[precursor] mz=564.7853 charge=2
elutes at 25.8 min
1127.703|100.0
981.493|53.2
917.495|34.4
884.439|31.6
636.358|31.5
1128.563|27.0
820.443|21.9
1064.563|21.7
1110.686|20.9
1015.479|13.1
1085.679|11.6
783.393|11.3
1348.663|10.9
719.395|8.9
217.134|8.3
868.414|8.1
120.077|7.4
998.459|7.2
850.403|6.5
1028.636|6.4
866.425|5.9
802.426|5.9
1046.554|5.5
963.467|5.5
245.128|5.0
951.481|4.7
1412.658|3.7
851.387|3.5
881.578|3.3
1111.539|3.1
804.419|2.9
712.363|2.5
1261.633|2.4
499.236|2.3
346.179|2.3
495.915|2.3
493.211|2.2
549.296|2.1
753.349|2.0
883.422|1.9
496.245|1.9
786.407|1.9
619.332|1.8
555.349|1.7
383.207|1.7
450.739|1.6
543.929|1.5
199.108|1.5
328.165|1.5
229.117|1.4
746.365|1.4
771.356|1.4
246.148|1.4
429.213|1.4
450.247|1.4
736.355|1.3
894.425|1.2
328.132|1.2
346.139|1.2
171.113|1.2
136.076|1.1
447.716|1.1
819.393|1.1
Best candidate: FPTM(ox)PRHNL
Estimated probability: 99%
Molecular formula: C50H77N15O13S; Precursor error: +1.3 ppm; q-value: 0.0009; Organism: Homo sapiens; Neutral mass: 1127.556 Da; Residues the ladder does not order: P5-R6
Ions assigned:
mz,ion
217.134,a2
229.117,y2-17
245.128,b2
246.148,y2
328.165,b3-18
346.179,b3
383.207,y3
429.213,b4-64
493.211,b4
499.236,b8^2
619.332,y5-17
636.358,y5
719.395,y6-64
736.355,int PTM(ox)PRH
746.365,b6
783.393,y6
820.443,y7-64
866.425,y7-18
883.422,b7
884.439,y7
917.495,y8-64
981.493,y8
1128.563,prec

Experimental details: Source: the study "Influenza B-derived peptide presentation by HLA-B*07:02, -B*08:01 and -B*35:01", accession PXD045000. This one is from Homo sapiens. The sample: strain: C1R.B*07:02; material: B-lymphoblastoid cells; genotype: transfected with HLA-B*07:02; treatment: uninfected; extract: HLA class I peptides immunopurified with W6/32 antibody; fraction: pool 6. Prep note: protease digestion skipped. The mass spectrometer was Q Exactive.